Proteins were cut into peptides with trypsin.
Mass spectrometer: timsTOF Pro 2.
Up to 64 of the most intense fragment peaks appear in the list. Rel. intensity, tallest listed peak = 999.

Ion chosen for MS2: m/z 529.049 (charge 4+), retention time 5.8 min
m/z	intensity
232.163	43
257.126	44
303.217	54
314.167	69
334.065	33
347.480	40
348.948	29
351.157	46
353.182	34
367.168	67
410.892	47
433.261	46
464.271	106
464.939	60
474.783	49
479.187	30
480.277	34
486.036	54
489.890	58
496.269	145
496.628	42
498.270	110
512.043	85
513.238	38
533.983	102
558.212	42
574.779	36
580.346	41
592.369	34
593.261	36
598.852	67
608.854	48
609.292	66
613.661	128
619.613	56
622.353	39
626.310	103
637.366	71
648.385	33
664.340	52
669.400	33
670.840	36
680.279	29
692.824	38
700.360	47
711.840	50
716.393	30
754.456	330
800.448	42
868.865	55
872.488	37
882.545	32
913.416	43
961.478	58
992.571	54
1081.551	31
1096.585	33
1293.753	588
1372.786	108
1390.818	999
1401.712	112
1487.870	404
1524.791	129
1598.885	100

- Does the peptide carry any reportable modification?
  No, none.

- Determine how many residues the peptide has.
  18 residues in total.

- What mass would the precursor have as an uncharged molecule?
  2112.167 Da, from (m/z − 1.00728) × 4.

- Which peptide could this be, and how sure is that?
  IQQQQPPPGEKKPKPEKR
Estimated probability: 99%

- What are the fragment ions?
  - int QQ, 257.126
- y2, 303.217
- b3-NH3, 353.182
- y7-NH3 2+, 433.261
- y12 3+, 464.271
- y13 3+, 496.628
- b4, 498.270
- int QQQQ, 513.238
- int PKPEK, 580.346
- y10 2+, 598.852
- b5-NH3, 609.292
- int PPGEKK, 637.366
- y6, 754.456
- y15 2+, 872.488
- y7, 882.545
- y11, 1293.753
- y12-H2O, 1372.786
- y12, 1390.818
- y13, 1487.870
- y14-NH3, 1598.885

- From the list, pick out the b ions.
  b4.

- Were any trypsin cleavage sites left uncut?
  Missed cleavage count: 2; located after K11 and K17.